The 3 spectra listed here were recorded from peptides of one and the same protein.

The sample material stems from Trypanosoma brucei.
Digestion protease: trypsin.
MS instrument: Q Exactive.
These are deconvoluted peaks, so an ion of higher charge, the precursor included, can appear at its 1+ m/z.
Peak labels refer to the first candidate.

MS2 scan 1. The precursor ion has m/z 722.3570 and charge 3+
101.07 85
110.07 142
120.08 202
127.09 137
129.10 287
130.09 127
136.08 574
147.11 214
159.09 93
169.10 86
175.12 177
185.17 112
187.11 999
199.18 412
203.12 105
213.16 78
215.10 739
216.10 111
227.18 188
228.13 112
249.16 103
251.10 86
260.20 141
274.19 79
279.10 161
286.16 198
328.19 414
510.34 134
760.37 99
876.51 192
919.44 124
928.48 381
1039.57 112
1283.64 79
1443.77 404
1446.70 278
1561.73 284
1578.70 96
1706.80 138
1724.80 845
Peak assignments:
- y1, 147.11
- y2, 260.20
- y4, 510.34
- y7, 876.51
- y8, 1039.57
- y10, 1283.64
- y11, 1446.70
- y12, 1561.73
- y13, 1724.80
- y14^2, 919.44
- b2, 215.10
- b3, 328.19
- y1-H2O, 129.10
- y1-NH3, 130.09
- y13-H2O, 1706.80
- a2, 187.11
- internal VL-CO, 185.17
- internal LI-CO, 199.18
- internal VL, 213.16
- internal LI, 227.18
- internal YD-CO, 251.10
- internal YD, 279.10
- imm(Q), 101.07
- imm(H), 110.07
- imm(Y), 136.08
Likeliest peptide: DVLIYDYDEYTQHHLLK
Chance of being right: 99%

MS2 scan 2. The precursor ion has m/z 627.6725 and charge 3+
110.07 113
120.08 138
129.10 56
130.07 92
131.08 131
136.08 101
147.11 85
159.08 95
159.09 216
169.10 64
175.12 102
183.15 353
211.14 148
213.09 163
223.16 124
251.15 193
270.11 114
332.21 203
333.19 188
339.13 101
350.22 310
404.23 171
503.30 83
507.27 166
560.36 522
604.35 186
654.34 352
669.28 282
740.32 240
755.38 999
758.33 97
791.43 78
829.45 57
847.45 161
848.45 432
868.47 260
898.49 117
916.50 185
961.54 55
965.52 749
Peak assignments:
- y1, 175.12
- y4, 507.27
- y5, 654.34
- y6, 755.38
- y7, 868.47
- y8, 965.52
- b2, 251.15
- b3, 350.22
- b5, 560.36
- b9, 916.50
- b3-H2O, 332.21
- b9-H2O, 898.49
- a2, 223.16
- internal PL-CO, 183.15
- internal PL, 211.14
- internal PD, 213.09
- internal PDG, 270.11
- imm(H), 110.07
- imm(F), 120.08
Likeliest peptide: HIVPLPDGSPITFANFR
Chance of being right: 99%

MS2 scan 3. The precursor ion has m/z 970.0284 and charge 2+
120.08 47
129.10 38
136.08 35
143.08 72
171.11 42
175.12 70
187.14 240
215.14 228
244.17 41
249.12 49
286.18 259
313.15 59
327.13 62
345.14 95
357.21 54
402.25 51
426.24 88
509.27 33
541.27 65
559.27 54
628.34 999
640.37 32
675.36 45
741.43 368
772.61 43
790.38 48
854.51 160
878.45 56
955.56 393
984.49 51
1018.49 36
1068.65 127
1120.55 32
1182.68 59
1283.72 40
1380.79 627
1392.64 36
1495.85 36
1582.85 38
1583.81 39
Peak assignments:
- y1, 175.12
- y3, 402.25
- y5, 628.34
- y6, 741.43
- y7, 854.51
- y8, 955.56
- y9, 1068.65
- y10, 1182.68
- y12, 1380.79
- y14, 1582.85
- b2, 215.14
- b3, 286.18
- b4, 357.21
- b6, 559.27
- b5-H2O, 426.24
- b6-H2O, 541.27
- a2, 187.14
- internal AA, 143.08
- internal PTN, 313.15
- internal AASD, 345.14
- internal PTNLTL, 640.37
Likeliest peptide: TIAASDPTNLTLLPEQVR
Chance of being right: 99%

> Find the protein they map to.
DM10 domain-containing protein (Tb11.47.0006, Q387A9).

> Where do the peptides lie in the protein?
HIVPLPDGSPITFANFR (150-166), TIAASDPTNLTLLPEQVR (224-241), DVLIYDYDEYTQHHLLK (352-368).

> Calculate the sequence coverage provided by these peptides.
Of the 752 residues in the protein, the peptides cover 52, or 7%.